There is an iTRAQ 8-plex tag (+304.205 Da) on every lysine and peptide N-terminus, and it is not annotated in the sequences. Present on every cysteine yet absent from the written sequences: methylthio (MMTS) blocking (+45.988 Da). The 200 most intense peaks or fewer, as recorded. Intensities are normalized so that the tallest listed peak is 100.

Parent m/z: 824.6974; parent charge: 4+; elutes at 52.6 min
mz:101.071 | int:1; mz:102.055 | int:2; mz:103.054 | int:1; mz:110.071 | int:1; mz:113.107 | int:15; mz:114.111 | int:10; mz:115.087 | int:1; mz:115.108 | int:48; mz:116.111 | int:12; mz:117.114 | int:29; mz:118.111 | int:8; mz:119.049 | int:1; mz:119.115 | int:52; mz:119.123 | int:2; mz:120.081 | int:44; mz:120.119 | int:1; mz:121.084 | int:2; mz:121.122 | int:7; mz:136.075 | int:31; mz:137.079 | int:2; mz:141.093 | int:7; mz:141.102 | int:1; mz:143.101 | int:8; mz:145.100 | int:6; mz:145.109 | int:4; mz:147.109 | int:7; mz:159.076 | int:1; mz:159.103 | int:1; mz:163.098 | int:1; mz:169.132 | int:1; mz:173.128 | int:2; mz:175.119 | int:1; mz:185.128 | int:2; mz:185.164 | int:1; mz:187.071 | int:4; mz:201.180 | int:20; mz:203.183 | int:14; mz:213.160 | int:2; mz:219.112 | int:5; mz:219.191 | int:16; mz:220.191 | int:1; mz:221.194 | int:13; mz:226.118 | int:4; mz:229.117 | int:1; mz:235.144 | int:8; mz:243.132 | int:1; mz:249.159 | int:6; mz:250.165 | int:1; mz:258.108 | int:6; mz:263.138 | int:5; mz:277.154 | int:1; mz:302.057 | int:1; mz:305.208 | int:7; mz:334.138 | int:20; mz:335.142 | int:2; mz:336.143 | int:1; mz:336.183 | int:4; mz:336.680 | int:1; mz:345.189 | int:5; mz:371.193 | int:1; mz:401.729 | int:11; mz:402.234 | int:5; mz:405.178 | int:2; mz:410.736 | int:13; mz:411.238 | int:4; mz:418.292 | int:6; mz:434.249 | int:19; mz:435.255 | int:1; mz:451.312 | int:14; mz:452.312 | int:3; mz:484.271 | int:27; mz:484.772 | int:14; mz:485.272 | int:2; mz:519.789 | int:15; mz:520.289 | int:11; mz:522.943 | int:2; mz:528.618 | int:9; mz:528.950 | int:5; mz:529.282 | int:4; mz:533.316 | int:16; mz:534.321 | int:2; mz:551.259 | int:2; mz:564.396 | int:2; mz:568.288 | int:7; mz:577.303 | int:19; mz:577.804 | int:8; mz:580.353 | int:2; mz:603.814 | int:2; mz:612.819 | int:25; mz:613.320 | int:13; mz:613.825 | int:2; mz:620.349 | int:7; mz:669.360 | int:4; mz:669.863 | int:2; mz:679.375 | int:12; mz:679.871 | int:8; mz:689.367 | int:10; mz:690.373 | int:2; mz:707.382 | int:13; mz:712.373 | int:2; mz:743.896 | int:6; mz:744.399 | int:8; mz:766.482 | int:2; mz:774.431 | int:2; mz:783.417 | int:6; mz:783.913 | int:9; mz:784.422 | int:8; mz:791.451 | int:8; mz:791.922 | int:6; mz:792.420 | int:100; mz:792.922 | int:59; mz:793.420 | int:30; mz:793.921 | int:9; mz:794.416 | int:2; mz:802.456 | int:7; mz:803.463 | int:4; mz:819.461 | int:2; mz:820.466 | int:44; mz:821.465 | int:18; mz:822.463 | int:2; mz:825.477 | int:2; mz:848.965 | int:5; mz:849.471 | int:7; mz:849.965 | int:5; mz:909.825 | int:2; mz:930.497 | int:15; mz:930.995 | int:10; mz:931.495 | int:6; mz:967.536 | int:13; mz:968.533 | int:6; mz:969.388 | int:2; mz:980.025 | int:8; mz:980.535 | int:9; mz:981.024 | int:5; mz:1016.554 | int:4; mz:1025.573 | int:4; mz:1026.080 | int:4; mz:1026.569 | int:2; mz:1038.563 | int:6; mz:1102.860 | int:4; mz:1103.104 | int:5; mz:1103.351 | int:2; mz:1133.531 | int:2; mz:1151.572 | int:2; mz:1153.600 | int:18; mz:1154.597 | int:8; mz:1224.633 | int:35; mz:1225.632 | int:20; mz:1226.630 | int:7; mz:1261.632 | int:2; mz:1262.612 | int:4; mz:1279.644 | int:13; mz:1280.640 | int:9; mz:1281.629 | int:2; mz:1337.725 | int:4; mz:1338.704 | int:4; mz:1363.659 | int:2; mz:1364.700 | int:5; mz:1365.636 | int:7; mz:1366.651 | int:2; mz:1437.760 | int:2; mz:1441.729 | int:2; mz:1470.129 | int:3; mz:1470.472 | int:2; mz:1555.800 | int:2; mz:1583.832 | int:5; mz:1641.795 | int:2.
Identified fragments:
451.312,y1
580.353,y2
791.451,y4
1016.554,y6
679.375,y9(2+)
743.896,y10(2+)
1583.832,y11
792.420,y11(2+)
528.618,y11(3+)
848.965,y12(2+)
930.497,y13(2+)
980.025,y14(2+)
1338.704,y21(2+)
434.249,b1
533.316,b2
620.349,b3
707.382,b4
820.466,b5
967.536,b6
1038.563,b7
1153.600,b8
1224.633,b9
1337.725,b10
774.431,y4-NH3
783.417,y11-H2O(2+)
783.913,y11-NH3(2+)
689.367,b4-H2O
802.456,b5-H2O
159.076,internal AD-CO
185.128,internal AI
185.164,internal IV-CO
187.071,internal AD
213.160,internal IV
219.112,internal FA
226.118,internal PQ
235.144,internal VY-CO
249.159,internal YI-CO
258.108,internal ADA
263.138,internal VY
277.154,internal YI
334.138,internal FAD
101.071,imm. Q
102.055,imm. E
136.075,imm. Y
305.208,tag ion
113.107,tag reporter
114.111,tag reporter
115.108,tag reporter
116.111,tag reporter
117.114,tag reporter
118.111,tag reporter
119.115,tag reporter
120.119,tag reporter
121.122,tag reporter
137.079,imm. Y isotope
250.165,internal YI-CO isotope
335.142,internal FAD isotope
435.255,b1 isotope
452.312,y1 isotope
528.950,y11(3+) isotope
529.282,y11(3+) 2nd isotope
534.321,b2 isotope
679.871,y9(2+) isotope
690.373,b4-H2O isotope
744.399,y10(2+) isotope
784.422,y11-NH3(2+) isotope
792.922,y11(2+) isotope
793.420,y11(2+) 2nd isotope
793.921,y11(2+) 3rd isotope
803.463,b5-H2O isotope
821.465,b5 isotope
822.463,b5 2nd isotope
849.471,y12(2+) isotope
849.965,y12(2+) 2nd isotope
930.995,y13(2+) isotope
931.495,y13(2+) 2nd isotope
968.533,b6 isotope
980.535,y14(2+) isotope
1154.597,b8 isotope
1225.632,b9 isotope
1226.630,b9 2nd isotope
Top candidate: EVSSLFADAIVYIPQ(+0.98)GQRPQPNEK
Estimated confidence: 90%
Other candidates: EVSSLFADAIVYIPQGQ(+0.98)RPQPNEK - 5%
These differ only in where the modification sits.
Modified residues: deamidation on Q15
Monoisotopic mass: 3294.7710 Da
Error: -3.2 ppm
Explained intensity: 66%
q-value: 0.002
Observed mass: 3294.760 Da

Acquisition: Sample: Trichinella pseudospiralis. Recorded for this sample: material: excretory-secretory products of muscle larvae; time: muscle larva stage; isolates mixed: USA, Australia, Russia (2 channels each). Proteins were subjected to digestion with trypsin. Spectrometer: Q Exactive.